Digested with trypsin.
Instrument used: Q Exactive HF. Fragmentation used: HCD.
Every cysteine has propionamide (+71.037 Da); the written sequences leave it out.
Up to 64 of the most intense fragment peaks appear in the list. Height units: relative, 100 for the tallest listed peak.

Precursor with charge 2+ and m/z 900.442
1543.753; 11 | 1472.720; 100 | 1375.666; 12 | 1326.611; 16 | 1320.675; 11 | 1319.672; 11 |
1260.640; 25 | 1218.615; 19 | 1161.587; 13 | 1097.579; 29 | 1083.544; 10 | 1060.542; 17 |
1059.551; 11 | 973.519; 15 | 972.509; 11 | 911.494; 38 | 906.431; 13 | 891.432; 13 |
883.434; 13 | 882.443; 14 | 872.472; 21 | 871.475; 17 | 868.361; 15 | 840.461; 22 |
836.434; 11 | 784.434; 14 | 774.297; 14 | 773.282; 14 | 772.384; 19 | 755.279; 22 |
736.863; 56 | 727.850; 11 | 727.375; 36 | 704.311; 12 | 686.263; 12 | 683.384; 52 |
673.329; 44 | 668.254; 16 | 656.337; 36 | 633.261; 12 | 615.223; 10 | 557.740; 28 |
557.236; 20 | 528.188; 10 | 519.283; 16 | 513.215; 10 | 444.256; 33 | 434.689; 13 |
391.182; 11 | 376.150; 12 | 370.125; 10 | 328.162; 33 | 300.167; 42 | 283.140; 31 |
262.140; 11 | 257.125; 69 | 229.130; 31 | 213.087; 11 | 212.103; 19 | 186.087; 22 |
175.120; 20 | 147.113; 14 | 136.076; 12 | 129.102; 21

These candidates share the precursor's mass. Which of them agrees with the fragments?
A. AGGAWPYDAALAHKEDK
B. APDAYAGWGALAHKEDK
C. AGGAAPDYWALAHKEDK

Answer: C, AGGAAPDYWALAHKEDK. Matched b and y ions by option: 14 for A, 8 for B and 18 for C.

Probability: 0.99
Peak labels: {"129.102": "y1-18", "136.076": "immonium Y", "147.113": "y1", "186.087": "b3", "213.087": "internal PD", "229.130": "a4", "257.125": "b4", "262.140": "y2", "300.167": "a5", "328.162": "b5", "376.150": "internal PDY", "391.182": "y3", "519.283": "y4", "656.337": "y5", "727.375": "y6", "736.863": "y12(2+)", "772.384": "y13(2+)", "840.461": "y7", "891.432": "prec-18(2+)", "911.494": "y8", "1097.579": "y9", "1260.640": "y10", "1375.666": "y11", "1472.720": "y12", "1543.753": "y13"}